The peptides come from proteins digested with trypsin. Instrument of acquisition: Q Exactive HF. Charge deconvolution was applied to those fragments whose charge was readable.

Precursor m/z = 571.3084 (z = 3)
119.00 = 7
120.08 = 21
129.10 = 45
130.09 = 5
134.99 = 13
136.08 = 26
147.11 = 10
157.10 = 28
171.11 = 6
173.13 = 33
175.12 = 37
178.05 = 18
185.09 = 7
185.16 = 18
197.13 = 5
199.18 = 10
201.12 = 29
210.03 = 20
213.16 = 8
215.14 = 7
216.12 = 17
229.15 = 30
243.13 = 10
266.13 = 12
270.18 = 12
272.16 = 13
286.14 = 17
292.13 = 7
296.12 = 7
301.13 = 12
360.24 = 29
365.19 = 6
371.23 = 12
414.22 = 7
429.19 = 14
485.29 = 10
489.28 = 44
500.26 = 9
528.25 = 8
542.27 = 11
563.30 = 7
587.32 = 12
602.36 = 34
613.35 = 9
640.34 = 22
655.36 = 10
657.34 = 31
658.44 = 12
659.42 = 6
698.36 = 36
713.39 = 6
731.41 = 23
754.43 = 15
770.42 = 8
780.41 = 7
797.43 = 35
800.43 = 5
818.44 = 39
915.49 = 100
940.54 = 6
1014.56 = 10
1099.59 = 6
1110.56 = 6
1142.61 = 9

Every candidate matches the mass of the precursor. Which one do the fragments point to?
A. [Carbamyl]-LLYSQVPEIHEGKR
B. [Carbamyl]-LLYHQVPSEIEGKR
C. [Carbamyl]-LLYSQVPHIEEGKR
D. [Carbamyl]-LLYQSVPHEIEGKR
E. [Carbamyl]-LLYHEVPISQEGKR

Choice B, [Carbamyl]-LLYHQVPSEIEGKR. Matched fragment ions of the b and y series: 6 for A, 15 for B, 7 for C, 9 for D and 7 for E.

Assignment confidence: 90%
Labelled peaks: 129.10 a1 | 136.08 imm. Y | 157.10 b1 | 175.12 y1 | 185.09 internal-PS | 197.13 internal-VP | 215.14 internal-EI-CO | 243.13 internal-EI | 266.13 internal-HQ | 270.18 b2 | 301.13 internal-YH | 360.24 y3 | 365.19 internal-HQV | 414.22 internal-LYH | 429.19 internal-YHQ | 489.28 y4 | 528.25 internal-YHQV | 542.27 internal-LYHQ | 563.30 y10-NH3++ | 602.36 y5 | 640.34 y11++ | 698.36 b5 | 731.41 y6 | 780.41 b6-NH3 | 797.43 b6 | 800.43 y7-H2O | 818.44 y7 | 915.49 y8 | 1014.56 y9 | 1110.56 b9 | 1142.61 y10